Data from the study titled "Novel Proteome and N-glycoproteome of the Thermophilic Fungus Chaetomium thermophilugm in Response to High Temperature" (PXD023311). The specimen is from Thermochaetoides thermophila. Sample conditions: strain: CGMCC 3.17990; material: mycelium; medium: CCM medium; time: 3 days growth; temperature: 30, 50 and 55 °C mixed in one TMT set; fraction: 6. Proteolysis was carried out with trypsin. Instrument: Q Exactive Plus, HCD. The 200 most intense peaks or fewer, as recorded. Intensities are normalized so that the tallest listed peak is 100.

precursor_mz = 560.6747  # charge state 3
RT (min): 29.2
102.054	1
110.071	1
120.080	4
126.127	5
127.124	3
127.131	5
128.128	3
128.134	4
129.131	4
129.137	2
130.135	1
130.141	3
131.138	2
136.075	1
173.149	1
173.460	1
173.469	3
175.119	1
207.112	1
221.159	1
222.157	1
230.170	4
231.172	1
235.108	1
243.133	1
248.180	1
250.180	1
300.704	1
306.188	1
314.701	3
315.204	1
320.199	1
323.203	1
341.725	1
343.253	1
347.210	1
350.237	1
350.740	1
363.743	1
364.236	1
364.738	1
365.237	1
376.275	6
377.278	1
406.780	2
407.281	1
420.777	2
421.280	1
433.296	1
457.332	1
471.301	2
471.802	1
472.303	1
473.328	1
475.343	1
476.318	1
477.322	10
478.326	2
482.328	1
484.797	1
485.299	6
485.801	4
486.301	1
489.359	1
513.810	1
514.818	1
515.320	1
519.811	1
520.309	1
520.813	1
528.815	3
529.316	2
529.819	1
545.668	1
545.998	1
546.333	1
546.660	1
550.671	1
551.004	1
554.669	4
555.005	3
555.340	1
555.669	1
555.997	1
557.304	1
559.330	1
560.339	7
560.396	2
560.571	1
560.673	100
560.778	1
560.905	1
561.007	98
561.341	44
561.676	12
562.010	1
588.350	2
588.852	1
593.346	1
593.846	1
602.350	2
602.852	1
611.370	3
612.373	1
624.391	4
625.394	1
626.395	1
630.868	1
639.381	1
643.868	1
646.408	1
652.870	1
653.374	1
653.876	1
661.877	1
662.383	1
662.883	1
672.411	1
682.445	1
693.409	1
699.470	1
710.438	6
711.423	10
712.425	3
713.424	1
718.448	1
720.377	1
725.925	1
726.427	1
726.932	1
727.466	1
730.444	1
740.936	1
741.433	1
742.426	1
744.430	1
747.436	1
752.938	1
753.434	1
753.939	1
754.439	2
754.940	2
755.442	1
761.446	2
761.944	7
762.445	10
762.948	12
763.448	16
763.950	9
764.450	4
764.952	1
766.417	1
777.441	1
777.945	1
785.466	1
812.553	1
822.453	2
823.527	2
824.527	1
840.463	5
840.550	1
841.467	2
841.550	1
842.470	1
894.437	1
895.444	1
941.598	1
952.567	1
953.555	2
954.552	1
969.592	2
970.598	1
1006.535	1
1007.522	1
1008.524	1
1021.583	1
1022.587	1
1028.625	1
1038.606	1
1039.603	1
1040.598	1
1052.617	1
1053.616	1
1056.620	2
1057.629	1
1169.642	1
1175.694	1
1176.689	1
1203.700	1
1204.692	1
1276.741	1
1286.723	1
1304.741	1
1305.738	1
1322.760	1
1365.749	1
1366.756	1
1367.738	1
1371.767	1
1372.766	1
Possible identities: {"[TMT6plex]-LREVIESFTK[TMT6plex]": "secure"}
Modifications: a TMT 6/10/11-plex tag on the N-terminus and a TMT 6/10/11-plex tag on K10
Formula: C71[13C]8H132N16[15N]2O21
Calculated monoisotopic mass: 1679.0024 Da
Neutral mass: 1679.002 Da
Order taken from the database: none
Ions assigned: y1 376.275, y2 477.322, y3 624.391, y4 711.423, y5 840.463, y6 953.555, y7 1052.617, b1 343.253, b2(2+) 250.180, b3(2+) 314.701, b4 727.466, b4(2+) 364.236, b5 840.550, b5(2+) 420.777, b6 969.592, b6(2+) 485.299, b7 1056.620, b7(2+) 528.815, b8 1203.700, b8(2+) 602.350, b9 1304.741, b9(2+) 652.870, y4-H2O 693.409, y4-H2O(2+) 347.210, y5-H2O 822.453, b2-NH3 482.328, b3-NH3 611.370, b3-NH3(2+) 306.188, b4-NH3 710.438, b5-NH3 823.527, b6-NH3 952.567, b7-H2O 1038.606, b7-NH3 1039.603, b7-H2O(2+) 519.811, b8-H2O(2+) 593.346, b9-H2O 1286.723, b9-H2O(2+) 643.868, a4 699.470, a5 812.553, a6 941.598, a7 1028.625, a8 1175.694, a9 1276.741, precursor-H2O(3+) 554.669, precursor(3+) 560.673, internal SF-CO 207.112, internal SF 235.108, internal IE 243.133, immonium E 102.054, immonium F 120.080, intact tag 230.170, reporter ion 126.127, reporter ion 127.124, reporter ion 127.131, reporter ion 128.128, reporter ion 128.134, reporter ion 129.131, reporter ion 129.137, reporter ion 130.135, reporter ion 130.141, reporter ion 131.138, intact tag isotope 231.172, b3(2+) isotope 315.204, b4(2+) isotope 364.738, b4(2+) 2nd isotope 365.237, y1 isotope 377.278, b5(2+) isotope 421.280, y2 isotope 478.326, b6(2+) isotope 485.801, b6(2+) 2nd isotope 486.301, b7-H2O(2+) isotope 520.309, b7-H2O(2+) 2nd isotope 520.813, b7(2+) isotope 529.316, b7(2+) 2nd isotope 529.819, precursor-H2O(3+) isotope 555.005, precursor-H2O(3+) 2nd isotope 555.340, precursor(3+) isotope 561.007, precursor(3+) 2nd isotope 561.341, precursor(3+) 3rd isotope 561.676, b8-H2O(2+) isotope 593.846, b8(2+) isotope 602.852, b3-NH3 isotope 612.373, y3 isotope 625.394, y3 2nd isotope 626.395, b9(2+) isotope 653.374, b9(2+) 2nd isotope 653.876, y4 isotope 712.425, y4 2nd isotope 713.424, b5-NH3 isotope 824.527, y5 isotope 841.467, b5 isotope 841.550, y5 2nd isotope 842.470, y6 isotope 954.552, b6 isotope 970.598, b7-NH3 isotope 1040.598, y7 isotope 1053.616, b7 isotope 1057.629, a8 isotope 1176.689, b9 isotope 1305.738